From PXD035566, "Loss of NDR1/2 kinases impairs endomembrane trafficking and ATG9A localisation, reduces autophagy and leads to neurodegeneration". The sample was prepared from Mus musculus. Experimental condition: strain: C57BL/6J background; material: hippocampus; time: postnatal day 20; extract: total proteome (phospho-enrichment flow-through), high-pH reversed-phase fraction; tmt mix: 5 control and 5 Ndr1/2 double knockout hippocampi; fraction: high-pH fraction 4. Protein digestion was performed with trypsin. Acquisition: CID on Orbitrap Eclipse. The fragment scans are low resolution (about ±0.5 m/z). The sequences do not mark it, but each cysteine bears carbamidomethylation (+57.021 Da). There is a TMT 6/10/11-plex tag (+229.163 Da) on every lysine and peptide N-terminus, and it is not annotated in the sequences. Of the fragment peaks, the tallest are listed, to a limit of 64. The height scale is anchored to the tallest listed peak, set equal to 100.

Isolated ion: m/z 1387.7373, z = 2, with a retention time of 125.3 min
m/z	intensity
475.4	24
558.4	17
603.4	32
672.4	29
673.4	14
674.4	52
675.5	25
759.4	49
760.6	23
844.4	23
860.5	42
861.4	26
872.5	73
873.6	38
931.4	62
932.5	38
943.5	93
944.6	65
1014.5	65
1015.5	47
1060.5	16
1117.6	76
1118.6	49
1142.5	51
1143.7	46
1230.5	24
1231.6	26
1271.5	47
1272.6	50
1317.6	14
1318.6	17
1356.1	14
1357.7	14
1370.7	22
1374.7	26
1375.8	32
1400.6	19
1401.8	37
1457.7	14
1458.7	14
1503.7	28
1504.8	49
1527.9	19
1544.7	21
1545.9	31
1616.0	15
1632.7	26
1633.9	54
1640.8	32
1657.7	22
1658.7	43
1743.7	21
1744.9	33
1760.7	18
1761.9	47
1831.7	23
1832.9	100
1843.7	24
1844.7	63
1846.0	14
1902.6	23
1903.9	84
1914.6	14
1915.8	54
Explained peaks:
475.4,y2
558.4,b3
603.4,y3
672.4,b4
673.4,b4 isotope
674.4,y4
675.5,y4 isotope
759.4,b5
760.6,b5 isotope
844.4,a6
860.5,y5
861.4,y5 isotope
872.5,b6
873.6,b6 isotope
931.4,y6
932.5,y6 isotope
943.5,b7
944.6,b7 isotope
1014.5,b8
1015.5,b8 isotope
1060.5,y7
1117.6,y8
1118.6,y8 isotope
1142.5,b9
1271.5,b10
1317.6,y10
1357.7,y11-NH3
1374.7,y11
1400.6,b11
1457.7,b12
1458.7,b12 isotope
1503.7,y12
1544.7,b13
1632.7,y13
1657.7,b14
1760.7,y14
Proposed peptide: LSQNSLAAQEEGSLGEAWAQVK
Estimated confidence: 99%
Could also be: none close
Mods: only the fixed ones
Theoretical neutral mass: 2773.4652 Da
Error: -1.9 ppm
Bonds covered: 18 of 21
From protein: Growth arrest-specific protein 7 (Gas7, Q60780)
Residues: 203-224
Protein's organism: Mus musculus
Residues the ladder does not order: L1-Q3, V21-K22